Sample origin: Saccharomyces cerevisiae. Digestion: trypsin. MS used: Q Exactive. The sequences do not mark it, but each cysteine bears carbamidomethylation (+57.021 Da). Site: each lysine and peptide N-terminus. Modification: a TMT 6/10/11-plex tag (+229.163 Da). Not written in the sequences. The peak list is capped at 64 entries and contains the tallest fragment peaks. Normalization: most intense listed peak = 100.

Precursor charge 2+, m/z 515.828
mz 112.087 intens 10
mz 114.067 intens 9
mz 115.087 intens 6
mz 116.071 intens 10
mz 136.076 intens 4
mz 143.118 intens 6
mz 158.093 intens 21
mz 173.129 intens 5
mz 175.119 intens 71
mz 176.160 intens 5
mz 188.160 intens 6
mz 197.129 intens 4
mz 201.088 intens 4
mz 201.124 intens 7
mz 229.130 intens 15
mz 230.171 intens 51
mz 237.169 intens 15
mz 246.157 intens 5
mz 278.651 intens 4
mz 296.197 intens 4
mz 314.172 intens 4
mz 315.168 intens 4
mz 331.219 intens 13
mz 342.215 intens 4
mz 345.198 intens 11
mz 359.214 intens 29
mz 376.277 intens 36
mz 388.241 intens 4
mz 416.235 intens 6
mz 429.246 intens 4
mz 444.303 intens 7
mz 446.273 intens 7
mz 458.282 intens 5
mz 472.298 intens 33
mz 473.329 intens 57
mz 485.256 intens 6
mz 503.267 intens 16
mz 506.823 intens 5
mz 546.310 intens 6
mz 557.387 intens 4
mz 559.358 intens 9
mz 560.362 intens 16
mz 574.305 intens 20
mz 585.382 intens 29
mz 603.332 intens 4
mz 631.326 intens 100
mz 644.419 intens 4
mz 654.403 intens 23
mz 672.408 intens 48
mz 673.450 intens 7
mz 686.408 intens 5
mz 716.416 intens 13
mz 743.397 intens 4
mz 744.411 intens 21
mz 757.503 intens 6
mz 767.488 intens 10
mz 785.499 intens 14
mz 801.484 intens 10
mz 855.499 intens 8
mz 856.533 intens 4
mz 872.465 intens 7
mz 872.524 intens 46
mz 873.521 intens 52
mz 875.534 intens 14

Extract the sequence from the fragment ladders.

The 2+ precursor ion, m/z 515.828, has neutral mass 1029.641 Da.

Starting from water plus a proton (19.018), the y series reads from the C-terminus:
y1 175.119: +156.101 = R
y2 246.157: +71.038 = A
y4 446.273: +200.116 = a gap, perhaps L/I + S, or T + V
y5 559.358: +113.085 = L/I
Subtracting the last y ion from MH+: 471.29 = a gap, perhaps E + L/I, after taking off the terminal +229.16

Starting from a proton (1.007), the b series reads from the N-terminus:
b1 359.214: +358.207 = E with the terminal +229.16
b2 472.298: +113.084 = L/I
b3 585.382: +113.084 = L/I
b4 672.408: +87.026 = S
b5 785.499: +113.091 = L/I
b6 856.533: +71.034 = A
Spacing between the final b ion and MH+ minus water: 156.11 = R

So the match is EIISLAR, and its mass works out to 1029.639 Da. The masses do not tell L from I, so that choice is not read from the ladders.

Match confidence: 99%
Peak labels:
m/z 175.119: y1
m/z 246.157: y2
m/z 446.273: y4
m/z 559.358: y5
m/z 359.214: b1
m/z 472.298: b2
m/z 585.382: b3
m/z 672.408: b4
m/z 785.499: b5
m/z 856.533: b6
m/z 158.093: y1-NH3
m/z 229.130: y2-NH3
m/z 342.215: y3-NH3
m/z 429.246: y4-NH3
m/z 654.403: b4-H2O
m/z 767.488: b5-H2O
m/z 331.219: a1
m/z 444.303: a2
m/z 557.387: a3
m/z 644.419: a4
m/z 757.503: a5
m/z 506.823: p-H2O 2+
m/z 112.087: imm R-NH3
m/z 230.171: cleaved tag